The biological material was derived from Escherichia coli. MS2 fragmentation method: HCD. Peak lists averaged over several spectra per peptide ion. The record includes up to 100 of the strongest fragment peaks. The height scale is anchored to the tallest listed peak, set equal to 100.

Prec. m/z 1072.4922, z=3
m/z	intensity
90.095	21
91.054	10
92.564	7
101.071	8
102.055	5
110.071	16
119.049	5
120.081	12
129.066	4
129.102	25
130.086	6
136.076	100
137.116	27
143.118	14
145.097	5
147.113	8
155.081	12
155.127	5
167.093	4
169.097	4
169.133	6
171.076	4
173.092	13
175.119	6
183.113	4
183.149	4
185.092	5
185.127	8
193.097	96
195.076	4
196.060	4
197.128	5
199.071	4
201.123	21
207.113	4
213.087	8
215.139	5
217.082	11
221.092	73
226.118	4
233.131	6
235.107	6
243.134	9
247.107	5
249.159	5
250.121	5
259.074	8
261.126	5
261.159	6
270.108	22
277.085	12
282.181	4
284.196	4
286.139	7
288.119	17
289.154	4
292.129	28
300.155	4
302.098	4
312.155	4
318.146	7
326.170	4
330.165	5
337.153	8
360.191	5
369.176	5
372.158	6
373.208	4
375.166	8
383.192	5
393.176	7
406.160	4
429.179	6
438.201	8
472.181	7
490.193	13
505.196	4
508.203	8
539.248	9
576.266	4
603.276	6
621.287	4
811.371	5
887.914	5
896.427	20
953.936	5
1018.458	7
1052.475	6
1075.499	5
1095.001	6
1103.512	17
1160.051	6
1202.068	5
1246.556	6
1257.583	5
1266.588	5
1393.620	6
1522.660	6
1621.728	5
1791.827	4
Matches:
  GYATDIEM[Oxidation]IGIEDGIVEFHRNNETTSC[Carbamidomethyl]K: 99%
Modified residues: oxidation on M8 and carbamidomethylation on C27
Molecular formula: C135H211N37O50S2
Share of listed intensity explained: 68%
Backbone bonds with an ion: 15 of 27
From protein: Metal-binding protein ZinT (zinT, P76344)
Position in protein: 100-127
Stretches of unproven order: G1-Y2, E7-M8, G10-I11, G14-I15, H19-C27
Peak annotations: 147.11 [y1], 1246.56 [y10], 1393.62 [y11], 1522.66 [y12], 1621.73 [y13], 811.37 [y13 2+], 1791.83 [y15], 896.43 [y15 2+], 953.94 [y16 2+], 1018.46 [y17 2+], 1103.51 [y19 2+], 1160.05 [y20 2+], 221.09 [b2], 292.13 [b3], 393.18 [b4], 508.20 [b5], 621.29 [b6], 129.10 [y1-H2O], 130.09 [y1-NH3], 887.91 [y15-NH3 2+], 1095.00 [y19-NH3 2+], 375.17 [b4-H2O], 490.19 [b5-H2O], 603.28 [b6-H2O], 193.10 [a2], 145.10 [internal-AT-CO], 155.08 [internal-AT-H2O], 173.09 [internal-AT], 199.07 [internal-TD-H2O], 207.11 [internal-YA-CO], 215.14 [internal-IE-CO], 217.08 [internal-TD], 233.13 [internal-M[Oxidation]I-CO], 235.11 [internal-YA], 243.13 [internal-IE], 259.07 [internal-EM[Oxidation]-H2O], 261.13 [internal-M[Oxidation]I], 270.11 [internal-ATD-H2O], 277.09 [internal-EM[Oxidation]], 284.20 [internal-IGI], 286.14 [internal-DGI], 288.12 [internal-ATD], 300.16 [internal-GIE], 302.10 [internal-EDG], 312.16 [internal-TDI-H2O], 318.15 [internal-M[Oxidation]IG], 330.17 [internal-TDI], 505.20 [internal-DIEM[Oxidation]], 102.06 [imm E], 110.07 [imm H], 120.08 [imm F], 136.08 [imm Y]